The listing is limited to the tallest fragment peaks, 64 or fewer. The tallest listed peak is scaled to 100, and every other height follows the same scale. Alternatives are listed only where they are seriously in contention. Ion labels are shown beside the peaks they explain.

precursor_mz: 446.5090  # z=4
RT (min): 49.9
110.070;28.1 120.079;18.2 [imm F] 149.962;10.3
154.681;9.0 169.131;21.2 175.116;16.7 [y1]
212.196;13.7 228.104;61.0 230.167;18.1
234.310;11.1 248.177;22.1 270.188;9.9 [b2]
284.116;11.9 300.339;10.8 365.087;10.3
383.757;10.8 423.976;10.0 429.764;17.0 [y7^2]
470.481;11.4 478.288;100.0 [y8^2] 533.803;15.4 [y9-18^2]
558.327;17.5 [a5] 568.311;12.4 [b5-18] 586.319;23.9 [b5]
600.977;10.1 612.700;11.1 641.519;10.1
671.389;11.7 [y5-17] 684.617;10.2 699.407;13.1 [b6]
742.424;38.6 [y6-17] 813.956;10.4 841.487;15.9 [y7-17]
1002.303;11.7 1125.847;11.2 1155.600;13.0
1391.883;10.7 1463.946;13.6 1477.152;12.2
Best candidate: LRQTSLEPVAFRLPR
Match confidence: 90%
Molecular formula: C80H135N25O21 | Precursor mass error: -10.9 ppm | Matched intensity: 45% | Cleavages seen: 6 of 14 | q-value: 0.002 | Protein: Coronin-7 (Coro7, Q9D2V7) | Order taken from the database: L1-R2, Q3-S5, V9-P14

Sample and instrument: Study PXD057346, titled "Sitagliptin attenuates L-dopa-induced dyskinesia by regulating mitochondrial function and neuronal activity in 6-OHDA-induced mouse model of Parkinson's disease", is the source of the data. The sample was obtained from Mus musculus. The sample: run type: fraction series; material: striatum; mixed conditions: vehicle + L-dopa and sitagliptin + L-dopa; fraction: fraction 09. The enzyme used for digestion was trypsin. Measured on Orbitrap Exploris 240 (HCD).